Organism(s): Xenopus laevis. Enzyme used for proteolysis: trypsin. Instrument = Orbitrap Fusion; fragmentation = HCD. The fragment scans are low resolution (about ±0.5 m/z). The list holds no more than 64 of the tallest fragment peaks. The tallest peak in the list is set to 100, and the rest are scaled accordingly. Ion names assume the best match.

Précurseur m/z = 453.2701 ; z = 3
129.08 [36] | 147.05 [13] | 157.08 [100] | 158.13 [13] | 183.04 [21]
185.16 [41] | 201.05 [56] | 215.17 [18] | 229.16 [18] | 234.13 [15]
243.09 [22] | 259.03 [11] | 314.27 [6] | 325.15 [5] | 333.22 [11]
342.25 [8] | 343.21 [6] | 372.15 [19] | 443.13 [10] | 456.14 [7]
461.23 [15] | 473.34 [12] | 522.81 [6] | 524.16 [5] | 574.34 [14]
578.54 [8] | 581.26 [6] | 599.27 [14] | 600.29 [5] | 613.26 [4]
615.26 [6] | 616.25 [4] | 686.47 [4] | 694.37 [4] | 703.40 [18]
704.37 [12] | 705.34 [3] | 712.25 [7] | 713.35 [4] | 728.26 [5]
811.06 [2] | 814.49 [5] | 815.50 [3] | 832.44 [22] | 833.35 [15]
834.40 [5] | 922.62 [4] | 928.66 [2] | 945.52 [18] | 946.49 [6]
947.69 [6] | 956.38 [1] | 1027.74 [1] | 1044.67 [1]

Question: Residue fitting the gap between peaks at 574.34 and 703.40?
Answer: The difference is 129.06, which corresponds to glutamate (E), residue mass 129.04.

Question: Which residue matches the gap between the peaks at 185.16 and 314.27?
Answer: The gap equals 129.11 and corresponds to glutamate (E), which has a residue mass of 129.04.

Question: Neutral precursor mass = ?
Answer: Neutral mass: 1356.788 Da; formula: (m/z − 1.00728) × 3.

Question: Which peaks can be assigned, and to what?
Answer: y1-H2O (129.08) | y1 (147.05) | a2 (157.08) | b2 (185.16) | y2 (234.13) | b3 (314.27) | y3 (333.22) | y4 (461.23) | y8++ (473.34) | y9++ (522.81) | y5 (574.34) | y6-NH3 (686.47) | y6 (703.40) | y7-H2O (814.49) | y7-H2O M+1 (815.50) | y7 (832.44) | y8 (945.52) | y8 M+1 (946.49) | y9 (1044.67)

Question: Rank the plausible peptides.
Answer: ALEVLEEIKVSK 99%

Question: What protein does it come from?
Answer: T-complex protein 1 subunit zeta (cct6a.L, A0A1L8HG76), residues 130 to 141.

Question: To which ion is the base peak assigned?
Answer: m/z 157.08 is a2: the first 2 residues (AL), charge 1+, minus CO.

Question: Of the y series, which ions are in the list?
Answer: y1, y2, y3, y4, y5, y6, y7, y8 and y9.

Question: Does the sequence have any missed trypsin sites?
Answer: Yes, 1: after K9.